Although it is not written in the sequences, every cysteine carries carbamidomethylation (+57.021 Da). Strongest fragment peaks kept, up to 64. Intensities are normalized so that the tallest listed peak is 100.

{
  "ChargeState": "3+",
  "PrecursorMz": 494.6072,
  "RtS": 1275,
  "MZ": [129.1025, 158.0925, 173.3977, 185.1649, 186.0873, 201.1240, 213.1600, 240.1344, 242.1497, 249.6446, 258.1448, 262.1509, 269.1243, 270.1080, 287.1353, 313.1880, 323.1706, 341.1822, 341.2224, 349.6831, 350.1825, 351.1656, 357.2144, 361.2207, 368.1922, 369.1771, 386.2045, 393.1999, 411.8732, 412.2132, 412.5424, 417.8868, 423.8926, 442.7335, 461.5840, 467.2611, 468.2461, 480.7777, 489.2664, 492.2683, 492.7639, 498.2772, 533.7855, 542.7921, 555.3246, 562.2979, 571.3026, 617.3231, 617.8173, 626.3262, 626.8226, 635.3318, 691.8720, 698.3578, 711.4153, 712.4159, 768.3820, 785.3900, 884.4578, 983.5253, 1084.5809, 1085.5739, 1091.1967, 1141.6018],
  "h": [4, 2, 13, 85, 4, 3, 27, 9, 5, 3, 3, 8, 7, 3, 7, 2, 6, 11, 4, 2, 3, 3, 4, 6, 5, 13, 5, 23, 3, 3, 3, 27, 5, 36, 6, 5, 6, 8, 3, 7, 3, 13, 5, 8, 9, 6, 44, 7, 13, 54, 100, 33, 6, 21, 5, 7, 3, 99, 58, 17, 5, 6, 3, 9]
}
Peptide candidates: {"VIQGTVVSAEHVSR": "99%"}
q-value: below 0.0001; Species: Ferrimicrobium acidiphilum; Precursor neutral mass: 1480.800 Da; Termini: one end was not made by the enzyme; Order not shown by the fragments: A9-E10, S13-R14
Peak annotations: 158.0925 is y1-NH3 | 185.1649 is a2 | 186.0873 is QG internal | 201.1240 is TV internal | 213.1600 is b2 | 240.1344 is GTV-H2O internal | 242.1497 is IQ internal | 249.6446 is y4²⁺ | 258.1448 is GTV internal | 262.1509 is y2 | 269.1243 is QGT-H2O internal | 287.1353 is QGT internal | 341.2224 is b3 | 349.6831 is y6²⁺ | 357.2144 is GTVV internal | 361.2207 is y3 | 386.2045 is QGTV internal | 393.1999 is y7²⁺ | 423.8926 is y12³⁺ | 442.7335 is y8²⁺ | 461.5840 is y13³⁺ | 492.2683 is y9²⁺ | 498.2772 is y4 | 533.7855 is y10-H2O²⁺ | 542.7921 is y10²⁺ | 562.2979 is y11-H2O²⁺ | 571.3026 is y11²⁺ | 626.3262 is y12-H2O²⁺ | 626.8226 is y12-NH3²⁺ | 635.3318 is y12²⁺ | 691.8720 is y13²⁺ | 698.3578 is y6 | 785.3900 is y7 | 884.4578 is y8 | 983.5253 is y9 | 1084.5809 is y10 | 1141.6018 is y11

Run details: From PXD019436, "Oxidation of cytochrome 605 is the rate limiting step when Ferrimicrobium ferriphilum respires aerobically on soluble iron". The sample was obtained from Ferrimicrobium acidiphilum DSM 19497. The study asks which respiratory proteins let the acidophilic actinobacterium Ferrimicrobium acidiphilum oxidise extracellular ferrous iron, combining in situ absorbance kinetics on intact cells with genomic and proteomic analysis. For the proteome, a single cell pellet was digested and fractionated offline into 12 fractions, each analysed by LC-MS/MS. The sample: run type: fraction series; strain: DSM 19497; material: cells; fraction: basic reverse phase fraction 09. Cleavage enzyme: trypsin. MS2 spectra: HCD, acquired on Orbitrap Fusion.